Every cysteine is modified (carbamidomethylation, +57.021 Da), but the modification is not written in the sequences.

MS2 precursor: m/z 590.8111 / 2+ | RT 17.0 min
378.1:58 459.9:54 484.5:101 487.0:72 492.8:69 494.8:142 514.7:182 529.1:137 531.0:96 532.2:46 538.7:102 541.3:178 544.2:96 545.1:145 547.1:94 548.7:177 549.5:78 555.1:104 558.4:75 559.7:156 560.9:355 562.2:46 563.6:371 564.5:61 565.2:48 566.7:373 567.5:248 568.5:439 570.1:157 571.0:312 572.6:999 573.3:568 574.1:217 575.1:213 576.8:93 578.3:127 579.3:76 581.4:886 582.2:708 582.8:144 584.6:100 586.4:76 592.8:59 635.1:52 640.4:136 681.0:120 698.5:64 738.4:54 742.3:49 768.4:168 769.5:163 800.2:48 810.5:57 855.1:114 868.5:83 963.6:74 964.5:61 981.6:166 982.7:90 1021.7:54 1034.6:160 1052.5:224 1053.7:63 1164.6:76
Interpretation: KANVQVCYAK, very high, 99%
Modifications: only the fixed ones; Chemical formula: C51H85N15O15S; Precursor error: +0.5 ppm; Explained intensity: 20%; Bond coverage: 5 of 9; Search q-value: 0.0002; Measured neutral mass: 1179.608 Da; Residues whose order the peaks leave open: N3-V4, Q5-Y8
Interpreted peaks: 541.3 [y4 or b5] | 581.4 [parent-H2O++] | 640.4 [y5 or b6] | 768.4 [y6] | 963.6 [b8] | 981.6 [y8] | 982.7 [y8 13C] | 1034.6 [b9] | 1052.5 [y9] | 1053.7 [y9 13C]

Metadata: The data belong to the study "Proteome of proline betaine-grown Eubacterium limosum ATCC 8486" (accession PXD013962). Species: Eubacterium limosum. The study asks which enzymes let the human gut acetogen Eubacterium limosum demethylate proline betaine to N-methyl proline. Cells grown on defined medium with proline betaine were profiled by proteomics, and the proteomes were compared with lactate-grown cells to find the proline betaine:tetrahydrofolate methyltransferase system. The sample: strain: ATCC 8486; material: cells; medium: defined medium with 50 mM proline betaine; treatment: growth substrate proline betaine. The enzyme used for digestion was trypsin. The instrument used was Orbitrap Fusion. Fragment m/z values are accurate only to about 0.5.